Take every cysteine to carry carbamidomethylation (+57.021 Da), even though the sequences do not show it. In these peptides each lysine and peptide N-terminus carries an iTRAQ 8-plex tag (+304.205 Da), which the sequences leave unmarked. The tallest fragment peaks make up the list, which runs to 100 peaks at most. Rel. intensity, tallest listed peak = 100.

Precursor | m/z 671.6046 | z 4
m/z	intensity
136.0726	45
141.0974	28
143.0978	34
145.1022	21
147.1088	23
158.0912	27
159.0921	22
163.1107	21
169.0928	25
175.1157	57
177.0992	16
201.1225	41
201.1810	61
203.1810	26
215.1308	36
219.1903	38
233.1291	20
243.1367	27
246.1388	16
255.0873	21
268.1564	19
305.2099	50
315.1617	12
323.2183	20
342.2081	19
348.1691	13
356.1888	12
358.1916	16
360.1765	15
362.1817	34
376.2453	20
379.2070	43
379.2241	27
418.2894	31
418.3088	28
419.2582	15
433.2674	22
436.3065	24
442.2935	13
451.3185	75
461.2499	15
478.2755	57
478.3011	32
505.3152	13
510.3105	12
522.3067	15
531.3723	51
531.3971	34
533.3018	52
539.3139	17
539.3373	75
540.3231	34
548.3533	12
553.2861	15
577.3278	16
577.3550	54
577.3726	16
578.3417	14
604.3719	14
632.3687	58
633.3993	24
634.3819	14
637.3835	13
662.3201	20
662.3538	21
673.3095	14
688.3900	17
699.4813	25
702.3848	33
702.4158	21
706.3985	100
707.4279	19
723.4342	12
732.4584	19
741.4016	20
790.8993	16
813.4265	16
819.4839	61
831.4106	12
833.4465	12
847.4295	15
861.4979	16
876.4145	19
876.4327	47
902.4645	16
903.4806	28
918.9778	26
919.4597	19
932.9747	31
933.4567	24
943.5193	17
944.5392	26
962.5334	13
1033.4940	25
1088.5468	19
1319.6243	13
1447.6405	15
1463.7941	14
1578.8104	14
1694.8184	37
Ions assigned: y1 +R 175.12; y3 +GF 379.21; y4 +V 478.28; y5 +V 577.36; y6 +E 706.40; y7 +I 819.48; y14 1578.81; b1 +Q 433.27; b3 +ND 662.35; b6^2 +WTR 553.29; b11 1694.82; b12^2 +G 876.41; b13^2 +L 932.97; y1-17 158.09; y3-17 362.18; y4-17 461.25; y6-18 688.39; b6-17 1088.55; Imm-W 159.09; whole tag 305.21
Proposed peptide: QNDWTRPYVDDGLIEVVGFR - 99%
Matched intensity: 27%; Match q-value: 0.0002; Protein match: Diacylglycerol kinase (Ahy_A08g039720, A0A445BX33); Residues: 343-362; Taxon: Arachis hypogaea; Precursor neutral mass: 2682.389 Da

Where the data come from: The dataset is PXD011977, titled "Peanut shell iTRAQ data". Origin (species): Arachis hypogaea. Conditions of this sample: run type: fraction series; material: shell; extract: high-pH reversed-phase peptide fraction; itraq channels: mixed treatment conditions. The protein sample was treated with trypsin for digestion. Measurements were performed with TripleTOF 5600 as the instrument.